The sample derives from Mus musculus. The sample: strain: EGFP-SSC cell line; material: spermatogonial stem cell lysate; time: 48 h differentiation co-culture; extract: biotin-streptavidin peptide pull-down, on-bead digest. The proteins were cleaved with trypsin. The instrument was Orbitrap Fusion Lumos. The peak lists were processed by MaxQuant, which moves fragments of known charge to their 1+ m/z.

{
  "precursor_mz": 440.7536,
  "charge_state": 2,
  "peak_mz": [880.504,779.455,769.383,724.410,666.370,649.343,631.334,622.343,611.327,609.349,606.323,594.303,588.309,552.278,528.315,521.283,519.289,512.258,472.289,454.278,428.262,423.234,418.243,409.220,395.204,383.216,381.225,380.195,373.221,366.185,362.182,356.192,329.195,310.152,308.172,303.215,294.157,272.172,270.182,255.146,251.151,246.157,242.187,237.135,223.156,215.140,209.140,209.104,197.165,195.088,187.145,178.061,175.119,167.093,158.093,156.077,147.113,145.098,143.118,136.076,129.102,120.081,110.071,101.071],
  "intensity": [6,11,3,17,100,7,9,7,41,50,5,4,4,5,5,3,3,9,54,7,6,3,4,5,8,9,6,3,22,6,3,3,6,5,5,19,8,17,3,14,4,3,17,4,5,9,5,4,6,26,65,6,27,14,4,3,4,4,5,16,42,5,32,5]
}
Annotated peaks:
y1	175.119
y2	272.172
y3	373.221
y4	472.289
y5	609.349
y6	666.370
y7	779.455
b2	215.140
b4	409.220
y1-NH3	158.093
y2-NH3	255.146
y3-NH3	356.192
y4-H2O	454.278
y6-NH3	649.343
y7-H2O^2+	381.225
a2	187.145
p	880.504
GH-CO internal	167.093
GH internal	195.088
HV-CO internal	209.140
HV internal	237.135
GHV internal	294.157
LGH internal	308.172
GHVT internal	395.204
Imm-H	110.071
Interpretation: TLGHVTPR - 99%
PTMs: none
Mass error: -0.0 ppm
Explained intensity: 62%
Protein: 5'-3' exoribonuclease 2 (Xrn2, Q9DBR1)
Measured neutral mass: 879.493 Da